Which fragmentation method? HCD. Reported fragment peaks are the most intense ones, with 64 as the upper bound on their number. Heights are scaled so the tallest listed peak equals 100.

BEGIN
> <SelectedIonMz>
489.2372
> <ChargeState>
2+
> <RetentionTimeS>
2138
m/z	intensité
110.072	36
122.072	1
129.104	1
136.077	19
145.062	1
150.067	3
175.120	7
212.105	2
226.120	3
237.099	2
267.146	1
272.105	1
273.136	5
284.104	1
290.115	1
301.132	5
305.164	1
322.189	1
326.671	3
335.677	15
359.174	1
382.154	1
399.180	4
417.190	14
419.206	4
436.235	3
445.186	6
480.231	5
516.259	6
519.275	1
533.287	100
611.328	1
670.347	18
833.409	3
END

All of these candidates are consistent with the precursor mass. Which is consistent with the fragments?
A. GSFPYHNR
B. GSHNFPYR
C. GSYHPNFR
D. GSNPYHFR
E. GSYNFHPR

C
Matched b and y ions by option: 3 for A, 3 for B, 10 for C, 4 for D and 5 for E.

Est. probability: 99%
Matched peaks: y4 533.287, Imm-H 110.072, Imm-Y 136.077, y5 670.347, y5++ 335.677, a4 417.190, y1 175.120, b4 445.186, y4-NH3 516.259, int(YH) 301.132, parent-H2O++ 480.231, int(YH-CO) 273.136, y3-NH3 419.206, y3 436.235, y6 833.409, int(PN) 212.105, int(PNF) 359.174, y4++ 267.146, y2 322.189, b3-H2O 290.115, b2 145.062, y2-NH3 305.164